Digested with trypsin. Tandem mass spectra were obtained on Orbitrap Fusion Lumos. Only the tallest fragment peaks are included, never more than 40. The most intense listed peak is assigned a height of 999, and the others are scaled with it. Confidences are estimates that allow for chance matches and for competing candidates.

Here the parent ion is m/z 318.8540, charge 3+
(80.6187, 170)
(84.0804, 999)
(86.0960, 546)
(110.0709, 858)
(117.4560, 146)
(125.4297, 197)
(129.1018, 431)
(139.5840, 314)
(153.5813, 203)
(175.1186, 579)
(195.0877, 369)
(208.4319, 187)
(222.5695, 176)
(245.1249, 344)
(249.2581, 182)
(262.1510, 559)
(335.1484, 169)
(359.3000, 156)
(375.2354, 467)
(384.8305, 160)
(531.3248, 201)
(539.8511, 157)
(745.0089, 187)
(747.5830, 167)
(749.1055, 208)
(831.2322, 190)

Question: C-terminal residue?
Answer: Arginine, written R.

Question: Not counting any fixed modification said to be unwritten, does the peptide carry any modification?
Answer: No, there is none to report.

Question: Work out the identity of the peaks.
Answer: y1+ (175.1186), y2+ (262.1510), y3+ (375.2354), y5+ (531.3248), y2-NH3+ (245.1249), b3-NH3++ (153.5813), int. GH (195.0877), imm K-NH3 (84.0804), imm L/I (86.0960), imm H (110.0709)

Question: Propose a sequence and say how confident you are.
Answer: KGHTGVISR
Reliability: 0.99

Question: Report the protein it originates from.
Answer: Succinate--CoA ligase [ADP-forming] subunit alpha (sucD, A0A0H5B3L8), residues 145 to 153.

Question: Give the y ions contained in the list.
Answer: y1, y2, y3 and y5.